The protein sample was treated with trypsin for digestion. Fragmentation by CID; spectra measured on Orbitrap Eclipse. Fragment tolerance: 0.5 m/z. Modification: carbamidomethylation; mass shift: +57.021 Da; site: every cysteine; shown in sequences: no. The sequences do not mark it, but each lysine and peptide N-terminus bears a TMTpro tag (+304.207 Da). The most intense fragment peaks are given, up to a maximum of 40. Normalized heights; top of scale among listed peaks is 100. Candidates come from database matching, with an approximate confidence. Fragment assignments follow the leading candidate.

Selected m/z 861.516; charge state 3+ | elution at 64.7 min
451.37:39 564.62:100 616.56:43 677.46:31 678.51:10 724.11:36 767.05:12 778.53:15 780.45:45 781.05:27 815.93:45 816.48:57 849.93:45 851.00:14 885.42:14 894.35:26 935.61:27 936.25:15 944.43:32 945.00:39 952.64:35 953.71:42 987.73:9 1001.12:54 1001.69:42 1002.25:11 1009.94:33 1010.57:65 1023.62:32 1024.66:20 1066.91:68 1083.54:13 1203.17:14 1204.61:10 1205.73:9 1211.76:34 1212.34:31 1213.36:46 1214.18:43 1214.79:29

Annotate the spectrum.
- 451.37: y1
- 564.62: y2
- 677.46: y3
- 778.53: y4
- 952.64: y6
- 1023.62: y7
- 1083.54: y14++
- 987.73: b3
- 616.56: b5++
- 724.11: b7++
- 780.45: b8++
- 815.93: b9++
- 953.71: b12++
- 1010.57: b13++
- 1066.91: b14++
- 935.61: y6-NH3
- 1214.79: b5-NH3
- 678.51: y3 M+1
- 1024.66: y7 M+1

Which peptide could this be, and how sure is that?
IKHEDTNLASSTIIK
Certainty: 99%
Alternative assignments: none

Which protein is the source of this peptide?
S-arrestin (Sag, P20443), residues 300 to 314.

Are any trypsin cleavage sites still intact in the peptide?
Number missed: 1, directly after K2.

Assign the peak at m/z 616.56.
The m/z 616.56 peak is b5++, meaning the first 5 residues (IKHED), charge 2+.